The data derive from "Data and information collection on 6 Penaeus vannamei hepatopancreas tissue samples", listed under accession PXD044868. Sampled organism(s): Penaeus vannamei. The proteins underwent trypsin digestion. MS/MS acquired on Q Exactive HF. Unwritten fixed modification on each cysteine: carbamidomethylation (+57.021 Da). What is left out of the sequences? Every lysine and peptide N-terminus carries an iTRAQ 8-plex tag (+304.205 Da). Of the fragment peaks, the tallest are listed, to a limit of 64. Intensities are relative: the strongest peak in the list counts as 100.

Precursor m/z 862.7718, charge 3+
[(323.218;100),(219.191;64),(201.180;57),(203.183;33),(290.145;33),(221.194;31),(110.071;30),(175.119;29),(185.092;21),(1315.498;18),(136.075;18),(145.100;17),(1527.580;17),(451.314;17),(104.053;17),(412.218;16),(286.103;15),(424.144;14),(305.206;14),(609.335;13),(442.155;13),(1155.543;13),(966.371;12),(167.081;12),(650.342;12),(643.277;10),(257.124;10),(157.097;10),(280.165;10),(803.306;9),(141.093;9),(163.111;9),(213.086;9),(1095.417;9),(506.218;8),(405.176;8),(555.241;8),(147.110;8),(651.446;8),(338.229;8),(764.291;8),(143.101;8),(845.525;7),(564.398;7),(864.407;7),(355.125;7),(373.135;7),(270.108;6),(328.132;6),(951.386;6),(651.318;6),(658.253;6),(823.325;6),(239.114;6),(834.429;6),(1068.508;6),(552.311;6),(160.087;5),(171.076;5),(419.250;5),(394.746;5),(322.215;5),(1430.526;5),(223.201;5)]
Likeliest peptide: NTM(+15.99)MEQEESDILGHSLK
ID confidence: 0.45
Other contenders: NTMM(+15.99)EQEESDILGHSLK [0.45]
The peaks do not settle the modification site.
Observed mass: 2585.294 Da
Fragment assignments (best match): 104.053 = imm(M), 110.071 = imm(H), 394.746 = y4++, 419.250 = b1, 451.314 = y1, 564.398 = y2, 651.446 = y3, 845.525 = y5, 1068.508 = b16++